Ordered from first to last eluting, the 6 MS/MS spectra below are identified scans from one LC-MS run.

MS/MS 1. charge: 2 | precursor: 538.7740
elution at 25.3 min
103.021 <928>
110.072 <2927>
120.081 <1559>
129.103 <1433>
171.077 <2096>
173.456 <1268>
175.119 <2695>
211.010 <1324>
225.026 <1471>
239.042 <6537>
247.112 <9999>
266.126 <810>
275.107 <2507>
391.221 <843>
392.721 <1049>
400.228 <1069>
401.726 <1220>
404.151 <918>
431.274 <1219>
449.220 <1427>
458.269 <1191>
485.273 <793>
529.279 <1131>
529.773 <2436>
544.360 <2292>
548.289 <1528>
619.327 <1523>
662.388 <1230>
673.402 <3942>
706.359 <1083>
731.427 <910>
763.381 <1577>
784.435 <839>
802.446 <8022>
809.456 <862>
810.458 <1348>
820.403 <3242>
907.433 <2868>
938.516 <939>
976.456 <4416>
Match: C[+58.0055]LEELQKR [high, 90%]
Neutral mass: 1075.533 Da
Fragment annotation: 175.119 y1+, 247.112 a2+, 275.107 b2+, 392.721 y6-H2O++, 401.726 y6++, 404.151 b3+, 431.274 y3+, 458.269 y7++, 529.773 prec-H2O++, 544.360 y4+, 673.402 y5+, 784.435 y6-H2O+, 802.446 y6+

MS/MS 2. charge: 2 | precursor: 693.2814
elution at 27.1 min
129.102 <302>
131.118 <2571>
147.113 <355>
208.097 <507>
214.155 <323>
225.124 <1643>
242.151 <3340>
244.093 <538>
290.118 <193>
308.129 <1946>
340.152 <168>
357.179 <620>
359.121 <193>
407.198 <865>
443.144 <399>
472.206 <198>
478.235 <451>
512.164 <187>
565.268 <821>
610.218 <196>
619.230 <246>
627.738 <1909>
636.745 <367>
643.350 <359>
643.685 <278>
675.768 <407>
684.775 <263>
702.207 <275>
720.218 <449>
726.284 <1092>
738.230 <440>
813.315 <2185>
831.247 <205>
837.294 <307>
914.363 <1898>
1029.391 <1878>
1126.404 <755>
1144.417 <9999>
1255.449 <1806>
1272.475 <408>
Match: LQDDTSC[+58.0055]SAVC[+58.0055]K [high, 90%]
Neutral mass: 1384.548 Da
Fragment annotation: 129.102 y1-H2O+, 147.113 y1+, 214.155 a2+, 225.124 b2-NH3+, 242.151 b2+, 244.093 internal QD, 290.118 y2-H2O+, 308.129 y2+, 340.152 b3-NH3+, 357.179 b3+, 359.121 internal QDD, 407.198 y3+, 472.206 b4+, 478.235 y4+, 565.268 y5+, 627.738 y11-H2O++, 636.745 y11++, 684.775 prec-NH3++, 726.284 y6+, 813.315 y7+, 914.363 y8+, 1029.391 y9+, 1126.404 y10-H2O+, 1144.417 y10+, 1255.449 y11-NH3+, 1272.475 y11+

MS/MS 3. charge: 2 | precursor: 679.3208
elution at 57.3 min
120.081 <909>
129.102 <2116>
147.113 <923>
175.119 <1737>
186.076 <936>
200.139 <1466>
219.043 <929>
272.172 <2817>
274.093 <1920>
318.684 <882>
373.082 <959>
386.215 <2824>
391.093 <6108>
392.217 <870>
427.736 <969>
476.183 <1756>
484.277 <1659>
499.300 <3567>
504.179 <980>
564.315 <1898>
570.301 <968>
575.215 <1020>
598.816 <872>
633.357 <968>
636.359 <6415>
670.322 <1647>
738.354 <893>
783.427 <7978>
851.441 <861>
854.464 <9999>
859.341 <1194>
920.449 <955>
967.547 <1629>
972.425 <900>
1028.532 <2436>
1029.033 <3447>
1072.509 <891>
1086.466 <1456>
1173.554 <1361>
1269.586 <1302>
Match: C[+58.0055]GGDIAFHLNPR [high, 90%]
Neutral mass: 1356.627 Da
Fragment annotation: 120.081 immonium F, 175.119 y1+, 219.043 b2+, 272.172 y2+, 373.082 b4-H2O+, 386.215 y3+, 391.093 b4+, 392.217 y6++, 427.736 y7++, 476.183 a5+, 484.277 y8++, 499.300 y4+, 504.179 b5+, 570.301 y10++, 575.215 b6+, 598.816 y11++, 636.359 y5+, 783.427 y6+, 854.464 y7+, 859.341 b8+, 967.547 y8+, 972.425 b9+, 1086.466 b10+

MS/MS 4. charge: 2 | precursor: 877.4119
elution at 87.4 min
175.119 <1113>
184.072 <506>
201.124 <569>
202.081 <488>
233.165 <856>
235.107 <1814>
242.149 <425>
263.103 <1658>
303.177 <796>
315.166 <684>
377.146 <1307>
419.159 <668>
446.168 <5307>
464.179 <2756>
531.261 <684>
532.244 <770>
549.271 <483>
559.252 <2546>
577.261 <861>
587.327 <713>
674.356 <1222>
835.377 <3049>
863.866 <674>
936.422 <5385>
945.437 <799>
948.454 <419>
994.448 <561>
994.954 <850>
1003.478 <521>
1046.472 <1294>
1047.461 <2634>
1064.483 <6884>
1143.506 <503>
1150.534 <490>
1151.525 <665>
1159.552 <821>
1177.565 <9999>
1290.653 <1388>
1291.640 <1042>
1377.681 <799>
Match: DFNSIIQTC[+58.0055]SGNIQR [high, 90%]
Neutral mass: 1752.809 Da
Fragment annotation: 175.119 y1+, 184.072 internal NS-H2O, 201.124 internal SI, 202.081 internal NS, 235.107 a2+, 242.149 internal IQ, 263.103 b2+, 303.177 y2+, 315.166 internal NSI, 377.146 b3+, 446.168 b4-H2O+, 464.179 b4+, 549.271 a5+, 559.252 b5-H2O+, 577.261 b5+, 587.327 y5+, 674.356 y6+, 835.377 y7+, 936.422 y8+, 1046.472 y9-H2O+, 1047.461 y9-NH3+, 1064.483 y9+, 1159.552 y10-H2O+, 1177.565 y10+, 1290.653 y11+, 1291.640 y11+ iso1, 1377.681 y12+

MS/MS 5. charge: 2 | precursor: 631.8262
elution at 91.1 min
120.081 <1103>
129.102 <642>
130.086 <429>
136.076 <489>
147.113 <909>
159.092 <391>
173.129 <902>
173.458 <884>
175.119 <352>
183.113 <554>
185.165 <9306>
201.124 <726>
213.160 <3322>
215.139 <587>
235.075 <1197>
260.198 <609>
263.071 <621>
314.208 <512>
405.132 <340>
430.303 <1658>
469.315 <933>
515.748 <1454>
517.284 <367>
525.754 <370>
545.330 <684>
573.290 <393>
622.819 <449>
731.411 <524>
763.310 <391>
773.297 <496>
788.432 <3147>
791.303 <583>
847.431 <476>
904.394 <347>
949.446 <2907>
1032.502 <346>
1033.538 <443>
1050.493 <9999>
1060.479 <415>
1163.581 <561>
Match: VITC[+58.0055]GWDGLIK [high, 90%]
Neutral mass: 1261.638 Da
Fragment annotation: 129.102 y1-H2O+, 130.086 y1-NH3+, 147.113 y1+, 159.092 immonium W, 185.165 a2+, 213.160 b2+, 215.139 internal IT, 235.075 internal TC[+58.0055]-CO, 260.198 y2+, 263.071 internal TC[+58.0055], 314.208 b3+, 430.303 y4+, 525.754 y9++, 545.330 y5+, 573.290 y10-H2O++, 622.819 prec-H2O++, 731.411 y6+, 788.432 y7+, 949.446 y8+, 1050.493 y9+, 1163.581 y10+

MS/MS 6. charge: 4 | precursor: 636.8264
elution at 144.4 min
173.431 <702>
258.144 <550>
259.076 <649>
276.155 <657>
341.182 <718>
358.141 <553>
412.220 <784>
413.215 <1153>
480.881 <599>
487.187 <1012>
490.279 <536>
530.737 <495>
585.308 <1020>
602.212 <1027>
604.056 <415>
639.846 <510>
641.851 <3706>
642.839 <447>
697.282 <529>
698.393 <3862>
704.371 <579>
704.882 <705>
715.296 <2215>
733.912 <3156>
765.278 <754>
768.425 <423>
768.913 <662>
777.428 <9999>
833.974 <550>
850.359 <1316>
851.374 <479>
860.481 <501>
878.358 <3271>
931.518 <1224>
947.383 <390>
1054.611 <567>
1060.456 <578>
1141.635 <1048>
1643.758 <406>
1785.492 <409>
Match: LPC[+58.0055]VEDYLSAILNRVC[+58.0055]LLHEK [high, 90%]
Neutral mass: 2543.276 Da
Fragment annotation: 258.144 y2-H2O+, 259.076 internal PC[+58.0055], 276.155 y2+, 358.141 internal PC[+58.0055]V, 413.215 y3+, 487.187 internal PC[+58.0055]VE, 585.308 y9++, 602.212 internal PC[+58.0055]VED, 641.851 y10++, 697.282 b6-H2O+, 698.393 y11++, 715.296 b6+, 733.912 y12++, 765.278 internal PC[+58.0055]VEDY, 768.425 y13-H2O++, 768.913 y13-NH3++, 777.428 y13++, 833.974 y14++, 850.359 a7+, 851.374 a7+ iso1, 878.358 b7+

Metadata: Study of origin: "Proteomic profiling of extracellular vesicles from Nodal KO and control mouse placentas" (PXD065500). The material is from Mus musculus. EVs from digested placenta isolated by size exclusion chromatography; proteins stacked in SDS-PAGE gel band, reduced, alkylated, trypsin digested; nanoLC EASY-Spray C18, 3 h gradient, Orbitrap Fusion, HCD. Sample details: material: placental extracellular vesicles; time: embryonic day 10.5; extract: size exclusion chromatography EVs, gel band. Protease: trypsin. The mass spectrometer was Orbitrap Fusion.